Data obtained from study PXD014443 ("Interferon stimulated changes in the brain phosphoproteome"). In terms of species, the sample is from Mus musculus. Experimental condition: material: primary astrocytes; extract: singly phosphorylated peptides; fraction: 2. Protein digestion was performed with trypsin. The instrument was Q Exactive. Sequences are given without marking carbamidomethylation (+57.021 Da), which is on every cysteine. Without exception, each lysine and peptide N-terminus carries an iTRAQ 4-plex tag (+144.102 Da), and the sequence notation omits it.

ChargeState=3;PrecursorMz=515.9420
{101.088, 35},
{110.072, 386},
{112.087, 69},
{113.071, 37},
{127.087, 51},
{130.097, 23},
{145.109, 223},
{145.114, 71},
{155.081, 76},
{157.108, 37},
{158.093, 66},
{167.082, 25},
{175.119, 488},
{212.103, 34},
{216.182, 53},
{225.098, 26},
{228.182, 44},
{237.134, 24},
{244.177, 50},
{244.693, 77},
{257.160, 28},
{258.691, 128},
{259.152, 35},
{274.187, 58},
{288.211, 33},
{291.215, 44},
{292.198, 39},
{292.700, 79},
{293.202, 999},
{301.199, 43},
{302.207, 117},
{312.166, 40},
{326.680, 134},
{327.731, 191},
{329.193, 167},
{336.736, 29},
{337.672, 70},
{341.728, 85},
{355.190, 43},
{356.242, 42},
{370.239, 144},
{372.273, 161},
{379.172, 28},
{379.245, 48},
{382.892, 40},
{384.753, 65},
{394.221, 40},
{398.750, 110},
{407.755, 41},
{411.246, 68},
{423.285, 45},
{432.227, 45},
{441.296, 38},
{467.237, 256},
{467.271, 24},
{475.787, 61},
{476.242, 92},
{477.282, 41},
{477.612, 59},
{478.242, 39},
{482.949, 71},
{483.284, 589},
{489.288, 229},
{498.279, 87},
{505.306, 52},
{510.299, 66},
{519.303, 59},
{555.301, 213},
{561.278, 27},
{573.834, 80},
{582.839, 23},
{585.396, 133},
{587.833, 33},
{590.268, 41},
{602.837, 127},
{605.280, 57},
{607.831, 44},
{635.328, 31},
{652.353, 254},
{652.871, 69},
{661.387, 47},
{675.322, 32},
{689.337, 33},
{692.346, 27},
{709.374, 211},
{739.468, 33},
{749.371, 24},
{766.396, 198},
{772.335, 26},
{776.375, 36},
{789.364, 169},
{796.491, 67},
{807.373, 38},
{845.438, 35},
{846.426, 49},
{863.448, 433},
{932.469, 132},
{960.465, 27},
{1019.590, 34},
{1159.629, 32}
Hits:
  VKS(ph)PGGPGSHVR: 0.99
Mods: phosphorylation on S3 | Formula: C58[13C]6H109N20[15N]2O20P | Explained intensity: 65% | Bond coverage: 11 of 11 | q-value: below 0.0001 | Species: Mus musculus | Neutral mass: 1544.804 Da | Order taken from the database: none
Fragment assignments:
110.072 → immonium H
112.087 → immonium R-NH3
127.087 → PG-CO internal
145.109 → whole tag
155.081 → PG internal
157.108 → y1-H2O
158.093 → y1-NH3
175.119 → y1
212.103 → PGG internal
216.182 → a1
225.098 → SH internal
237.134 → HV internal
244.177 → b1
257.160 → y2-NH3
258.691 → b2(2+)
274.187 → y2
293.202 → b3-H3PO4(2+)
326.680 → y6(2+)
341.728 → b4-H3PO4(2+)
355.190 → y7(2+)
370.239 → b5-H3PO4(2+)
379.172 → PGSH internal
394.221 → y3-NH3
398.750 → b6-H3PO4(2+)
411.246 → y3
432.227 → y9(2+)
475.787 → b8-H3PO4(2+)
478.242 → PGSHV internal
483.284 → p-H3PO4(3+)
498.279 → y4
519.303 → b9-H3PO4(2+)
555.301 → y5
585.396 → b3-H3PO4
587.833 → b10-H3PO4(2+)
602.837 → y11-H3PO4(2+)
635.328 → y6-NH3
652.353 → y6
692.346 → y7-NH3
709.374 → y7
739.468 → b5-H3PO4
749.371 → y8-NH3
766.396 → y8
796.491 → b6-H3PO4
845.438 → y9-H2O
846.426 → y9-NH3
863.448 → y9
932.469 → y10-H3PO4